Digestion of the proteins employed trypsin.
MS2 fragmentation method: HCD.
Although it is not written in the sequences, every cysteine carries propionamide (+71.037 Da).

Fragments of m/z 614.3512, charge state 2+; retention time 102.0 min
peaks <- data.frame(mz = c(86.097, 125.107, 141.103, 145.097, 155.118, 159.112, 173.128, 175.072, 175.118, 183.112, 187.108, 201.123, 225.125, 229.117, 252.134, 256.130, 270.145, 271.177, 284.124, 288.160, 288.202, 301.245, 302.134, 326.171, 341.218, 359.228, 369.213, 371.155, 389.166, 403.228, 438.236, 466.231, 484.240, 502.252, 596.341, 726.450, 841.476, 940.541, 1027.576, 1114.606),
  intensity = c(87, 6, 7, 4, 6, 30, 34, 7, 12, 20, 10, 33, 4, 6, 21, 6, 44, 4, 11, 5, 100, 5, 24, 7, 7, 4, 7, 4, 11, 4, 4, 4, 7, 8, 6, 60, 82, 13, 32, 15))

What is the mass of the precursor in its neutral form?
In daltons, 1226.688, from (m/z − 1.00728) × 2.

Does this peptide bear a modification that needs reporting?
No modifications to list.

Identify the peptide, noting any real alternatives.
1) LSSVDLPLDLR, 0.99

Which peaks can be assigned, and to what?
86.097 imm(L/I); 159.112 int SV-CO; 173.128 a2; 175.072 int SS; 175.118 y1; 183.112 b2-H2O; 187.108 int SV; 201.123 b2; 229.117 int DL; 270.145 b3-H2O; 271.177 y2-NH3; 284.124 int SVD-H2O; 288.202 y2; 302.134 int SVD; 326.171 int DLP; 369.213 b4-H2O; 389.166 int SSVD; 403.228 y3; 484.240 b5-H2O; 502.252 b5; 596.341 y5-NH3; 726.450 y6; 841.476 y7; 940.541 y8; 1027.576 y9; 1114.606 y10

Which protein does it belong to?
Mg-protoporphyrin IX chelatase (chlL, R9ZSC9, Phaeocystis globosa), residues 266 to 276.

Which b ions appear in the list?
b2 and b5.